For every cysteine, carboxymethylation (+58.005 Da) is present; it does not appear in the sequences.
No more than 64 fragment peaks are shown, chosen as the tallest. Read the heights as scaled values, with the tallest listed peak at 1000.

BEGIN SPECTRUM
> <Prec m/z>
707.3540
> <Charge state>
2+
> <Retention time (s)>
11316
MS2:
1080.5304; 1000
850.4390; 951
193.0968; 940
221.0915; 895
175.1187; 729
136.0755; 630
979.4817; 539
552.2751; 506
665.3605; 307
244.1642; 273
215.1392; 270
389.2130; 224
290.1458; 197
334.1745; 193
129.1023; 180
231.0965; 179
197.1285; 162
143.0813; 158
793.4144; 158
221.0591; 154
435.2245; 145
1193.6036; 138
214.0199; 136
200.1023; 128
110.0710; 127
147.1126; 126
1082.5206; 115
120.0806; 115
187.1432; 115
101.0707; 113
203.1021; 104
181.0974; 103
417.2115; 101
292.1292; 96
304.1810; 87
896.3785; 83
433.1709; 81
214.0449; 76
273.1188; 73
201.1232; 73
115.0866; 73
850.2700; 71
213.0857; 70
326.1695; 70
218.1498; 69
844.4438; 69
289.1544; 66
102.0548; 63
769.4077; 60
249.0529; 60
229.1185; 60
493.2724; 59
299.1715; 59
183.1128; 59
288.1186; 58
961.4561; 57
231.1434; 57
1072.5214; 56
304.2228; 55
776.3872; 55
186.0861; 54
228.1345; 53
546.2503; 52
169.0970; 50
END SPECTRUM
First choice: GYITEGQIYVDR
Confidence: 99%
Runners-up: none close
Formula: C63H96N16O21 | Monoisotopic mass: 1412.6936 Da | Intensity explained: 74% | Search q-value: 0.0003 | Measured neutral mass: 1412.693 Da | Termini: one end was not made by the enzyme | Order not shown by the fragments: G1-Y2
Assigned peaks:
1080.5304 → y9
850.4390 → y7
193.0968 → a2
221.0915 → b2
175.1187 → y1
136.0755 → Imm-Y
979.4817 → y8
552.2751 → y4
665.3605 → y5
215.1392 → internal-IT
389.2130 → y3
290.1458 → y2
334.1745 → b3
231.0965 → internal-TE
197.1285 → internal-IT-H2O
793.4144 → y6
435.2245 → b4
1193.6036 → y10
187.1432 → internal-IT-CO
101.0707 → Imm-Q
203.1021 → internal-TE-CO
417.2115 → b4-H2O
273.1188 → y2-NH3
213.0857 → internal-TE-H2O
102.0548 → Imm-E
299.1715 → internal-GQI
288.1186 → internal-TEG
776.3872 → y6-NH3
186.0861 → internal-GQ
546.2503 → b5-H2O

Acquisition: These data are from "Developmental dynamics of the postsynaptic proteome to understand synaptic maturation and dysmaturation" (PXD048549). Organisms in this study: Callithrix jacchus and Mus musculus. Sample conditions: health: normal; time: adult; extract: postsynaptic density fraction. enzyme=trypsin. Instrument and fragmentation method: Q Exactive HF-X, HCD.